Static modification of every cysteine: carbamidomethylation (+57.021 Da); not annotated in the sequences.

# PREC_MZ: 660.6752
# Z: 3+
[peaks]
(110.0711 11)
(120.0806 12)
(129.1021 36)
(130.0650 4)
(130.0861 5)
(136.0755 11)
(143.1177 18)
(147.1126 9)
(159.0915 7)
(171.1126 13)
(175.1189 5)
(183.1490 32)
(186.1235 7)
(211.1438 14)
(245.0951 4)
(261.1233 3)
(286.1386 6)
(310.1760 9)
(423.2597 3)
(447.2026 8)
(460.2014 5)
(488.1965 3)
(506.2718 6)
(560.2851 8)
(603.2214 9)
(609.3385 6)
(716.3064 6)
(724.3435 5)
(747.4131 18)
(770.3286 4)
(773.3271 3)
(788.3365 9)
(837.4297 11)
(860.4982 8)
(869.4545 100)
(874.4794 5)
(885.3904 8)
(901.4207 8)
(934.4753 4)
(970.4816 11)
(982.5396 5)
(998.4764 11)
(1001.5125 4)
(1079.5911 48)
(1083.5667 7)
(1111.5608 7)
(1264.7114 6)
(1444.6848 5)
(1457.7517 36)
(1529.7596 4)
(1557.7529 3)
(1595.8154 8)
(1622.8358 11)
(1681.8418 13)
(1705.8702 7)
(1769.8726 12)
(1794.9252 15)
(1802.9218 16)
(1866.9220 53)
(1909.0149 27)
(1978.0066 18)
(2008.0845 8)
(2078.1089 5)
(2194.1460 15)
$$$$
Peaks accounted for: 147.1126 y(1), 310.1760 y(2), 423.2597 y(3), 609.3385 y(4), 869.4545 y(6), 982.5396 y(7), 1079.5911 y(8), 1264.7114 y(10), 1622.8358 y(13), 1769.8726 y(14), 1866.9220 y(15), 211.1438 b(2), 716.3064 b(6), 773.3271 b(7), 901.4207 b(8), 998.4764 b(9), 1111.5608 b(10), 1557.7529 b(13), 129.1021 y(1)-H2O, 130.0861 y(1)-NH3, 1705.8702 y(14)-CH4SO, 1802.9218 y(15)-CH4SO, 837.4297 b(8)-CH4SO, 934.4753 b(9)-CH4SO, 183.1490 a(2), 970.4816 a(9), 1083.5667 a(10), 1529.7596 a(13), 186.1235 int GK, 245.0951 int PM[Oxidation], 261.1233 int PY, 447.2026 int PYW, 488.1965 int PM[Oxidation]GW, 560.2851 int IPYW, 603.2214 int PM[Oxidation]GWD, 136.0755 Imm-Y, 159.0915 Imm-W
Peptide call: LPM[Oxidation]GWDGKPIPYWLYK
Estimated confidence: confident
Elemental formula: C98H138N20O22S; Monoisotopic mass: 1979.0015 Da; Precursor error: +1.1 ppm; Share of listed intensity explained: 63%; Residues the ladder does not order: G4-D6, P11-Y12

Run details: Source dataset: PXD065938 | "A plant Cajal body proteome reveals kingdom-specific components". Sampled organism(s): Nicotiana benthamiana. Sample details: material: leaf nuclear fractions and isolated Cajal bodies; extract: fluorescence-activated sorted nuclei and particles, crosslink reversed; method: label-free, Orbitrap Exploris 480, top20 HCD; pooled peak list. Digestion: trypsin. The software merged each recognised isotope cluster into one peak at charge 1.